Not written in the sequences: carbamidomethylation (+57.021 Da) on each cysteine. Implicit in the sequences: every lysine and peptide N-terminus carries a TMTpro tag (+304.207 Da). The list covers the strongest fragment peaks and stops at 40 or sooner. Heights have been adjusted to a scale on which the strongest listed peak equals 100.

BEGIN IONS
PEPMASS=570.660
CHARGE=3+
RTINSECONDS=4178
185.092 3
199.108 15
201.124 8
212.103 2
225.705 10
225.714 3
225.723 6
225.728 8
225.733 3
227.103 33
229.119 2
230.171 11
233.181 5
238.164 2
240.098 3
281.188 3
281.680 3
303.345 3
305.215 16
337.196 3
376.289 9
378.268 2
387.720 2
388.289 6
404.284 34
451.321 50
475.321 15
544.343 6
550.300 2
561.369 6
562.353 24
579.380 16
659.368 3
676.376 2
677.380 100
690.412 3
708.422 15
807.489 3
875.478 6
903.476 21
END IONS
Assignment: VASDPEVEQK, probability 0.99
Mods: only the fixed ones
Elemental formula: C62[13C]14H126N14[15N]4O25
Theoretical neutral mass: 1708.9493 Da
Explained intensity: 83%
Measured neutral mass: 1708.958 Da
Peak identities:
mz,ion
451.32,y1+
579.38,y2+
708.42,y3+
807.49,y4+
404.28,b1+
475.32,b2+
562.35,b3+
677.38,b4+
903.48,b6+
561.37,y2-H2O+
281.68,y2-NH3++
690.41,y3-H2O+
544.34,b3-H2O+
659.37,b4-H2O+
376.29,a1+
875.48,a6+
199.11,int PE-CO
201.12,int EV-CO
227.10,int PE
229.12,int EV
305.22,cleaved tag

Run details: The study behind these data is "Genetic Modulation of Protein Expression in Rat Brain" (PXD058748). The origin of the sample is Rattus norvegicus. Conditions of this sample: material: whole brain. Digestion: trypsin. Setup: Orbitrap Fusion, HCD.